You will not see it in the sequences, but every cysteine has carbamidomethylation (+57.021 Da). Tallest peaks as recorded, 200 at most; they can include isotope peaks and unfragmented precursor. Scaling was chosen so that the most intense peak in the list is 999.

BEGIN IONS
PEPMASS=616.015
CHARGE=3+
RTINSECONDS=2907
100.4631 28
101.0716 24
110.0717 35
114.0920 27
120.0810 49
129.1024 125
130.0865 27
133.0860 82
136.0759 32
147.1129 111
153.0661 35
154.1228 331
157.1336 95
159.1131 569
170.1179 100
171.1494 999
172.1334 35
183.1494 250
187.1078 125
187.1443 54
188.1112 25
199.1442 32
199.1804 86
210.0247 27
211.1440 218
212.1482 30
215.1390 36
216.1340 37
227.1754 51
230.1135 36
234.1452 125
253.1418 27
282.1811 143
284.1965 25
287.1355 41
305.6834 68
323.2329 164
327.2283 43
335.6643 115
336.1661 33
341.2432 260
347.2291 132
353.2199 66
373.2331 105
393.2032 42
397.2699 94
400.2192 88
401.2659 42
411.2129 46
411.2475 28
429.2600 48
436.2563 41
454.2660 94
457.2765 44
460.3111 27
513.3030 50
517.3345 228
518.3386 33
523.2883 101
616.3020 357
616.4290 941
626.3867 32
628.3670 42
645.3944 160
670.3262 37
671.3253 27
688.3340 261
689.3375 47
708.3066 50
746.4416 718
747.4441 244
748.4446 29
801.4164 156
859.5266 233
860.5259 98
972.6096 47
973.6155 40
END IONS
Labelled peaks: 147.11 y1 | 234.15 y2 | 347.23 y3 | 460.31 y4 | 517.33 y5 | 645.39 y6 | 746.44 y7 | 859.53 y8 | 972.61 y9 | 187.11 b2 | 129.10 y1-H2O | 130.09 y1-NH3 | 216.13 y2-H2O | 628.37 y6-NH3 | 159.11 a2 | 282.18 PLA internal | 284.20 GLI internal | 287.14 TQG internal | 353.22 PLAA internal | 400.22 ITQG internal | 454.27 PLAAT internal | 101.07 immonium Q | 188.11 b2+i | 518.34 y5+i | 747.44 y7+i | 748.44 y7+2i | 860.53 y8+i | 973.62 y9+i
Suggested sequence: SVPLAATSM(ox)LITQGLISK
Match probability: 99%
Runners-up: -
Mods: oxidation on M9; Chemical formula: C81H144N20O26S; Calculated monoisotopic mass: 1845.0281 Da; Share of listed intensity explained: 38%; Cleavages seen: 10 of 17; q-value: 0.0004; Source protein: OCIA domain-containing protein 1 (Ociad1, Q9CRD0); Protein positions: 47-64; Observed mass: 1845.023 Da; Stretches of unproven order: S1-V2, P3-M9

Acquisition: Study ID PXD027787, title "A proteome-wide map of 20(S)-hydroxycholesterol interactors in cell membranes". The analysed material came from Mus musculus. Sample conditions: strain: NIH3T3; material: cell lysate; extract: biotinylated 20(S)-hydroxycholesterol probe pulldown. Protease for the digest: trypsin. The fragmentation method was HCD.